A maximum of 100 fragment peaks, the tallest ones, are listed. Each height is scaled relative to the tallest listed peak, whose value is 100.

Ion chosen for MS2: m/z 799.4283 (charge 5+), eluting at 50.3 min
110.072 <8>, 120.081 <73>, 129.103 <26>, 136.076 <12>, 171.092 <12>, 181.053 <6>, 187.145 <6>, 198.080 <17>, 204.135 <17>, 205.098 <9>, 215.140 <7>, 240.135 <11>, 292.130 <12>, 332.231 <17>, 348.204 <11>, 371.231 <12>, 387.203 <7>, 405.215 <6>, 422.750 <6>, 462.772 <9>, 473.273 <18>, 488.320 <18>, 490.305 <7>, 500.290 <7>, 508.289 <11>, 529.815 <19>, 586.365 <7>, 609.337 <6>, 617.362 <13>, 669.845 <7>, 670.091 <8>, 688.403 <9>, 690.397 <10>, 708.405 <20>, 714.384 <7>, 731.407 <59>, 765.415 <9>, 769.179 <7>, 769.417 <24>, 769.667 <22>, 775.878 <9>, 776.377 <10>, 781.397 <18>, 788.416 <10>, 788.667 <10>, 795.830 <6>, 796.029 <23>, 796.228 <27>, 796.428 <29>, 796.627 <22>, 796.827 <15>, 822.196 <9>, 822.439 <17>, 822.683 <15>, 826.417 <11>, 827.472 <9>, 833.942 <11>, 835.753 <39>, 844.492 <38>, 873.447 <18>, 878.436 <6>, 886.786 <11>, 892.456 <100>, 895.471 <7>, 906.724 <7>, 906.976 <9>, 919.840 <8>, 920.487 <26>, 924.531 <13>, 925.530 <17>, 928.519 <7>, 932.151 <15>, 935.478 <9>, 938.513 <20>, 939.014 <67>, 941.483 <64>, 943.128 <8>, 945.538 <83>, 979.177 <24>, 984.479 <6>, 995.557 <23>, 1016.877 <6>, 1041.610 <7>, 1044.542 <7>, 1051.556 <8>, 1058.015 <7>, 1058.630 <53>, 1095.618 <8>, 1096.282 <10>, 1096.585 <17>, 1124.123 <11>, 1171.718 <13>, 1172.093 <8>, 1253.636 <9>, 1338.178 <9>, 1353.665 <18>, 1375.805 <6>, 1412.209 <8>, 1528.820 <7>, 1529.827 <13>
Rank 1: KEIHTVPDMGKWKRSQAYADYIGFILTLNEGVKGK (very high)
Modified residues: none | Protein: Serine/threonine-protein phosphatase 2A activator (PTPA, Q15257) | Location: 28-62 | Precursor neutral mass: 3992.105 Da | Order not shown by the fragments: K1-I3, P7-D8, M9-K11, W12-D20, G31-V32, G34-K35
Fragment matches: b23+++ 892.456, y9 945.538, Imm-F 120.081, b24+++ 941.483, y7 731.407, y10 1058.630, b21+++ 835.753, y8 844.492, parent-NH3^5 13C2 796.428, parent-NH3^5 13C 796.228, b8 920.487, y1-H2O 129.103, b25+++ 979.177, parent-NH3^5 796.029, parent-NH3^5 13C3 796.627, b6 708.405, y10++ 529.815, y9++ 473.273, b22+++ 873.447, b20+++ 781.397, y5 488.320, y2 204.135, y3 332.231, y6 617.362, y11 1171.718, b3 371.231, Imm-Y 136.076, b4 508.289, b2-H2O 240.135, b6-H2O 690.397, y13++ 688.403, y8-NH3 827.472, b23++ 1338.178, int GF 205.098, Imm-H 110.072, y24+++ 919.840, int LT 215.140, y9-NH3 928.519, y7-NH3 714.384, y11++ 586.365, y27-NH3++ 1528.820, b5 609.337, y8++ 422.750, b26+++ 1016.877, y13 1375.805, parent-H2O^5 795.830, int LT-CO 187.145

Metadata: The biological material was derived from Homo sapiens. Digestion of the proteins employed trypsin. Ions fragmented via HCD.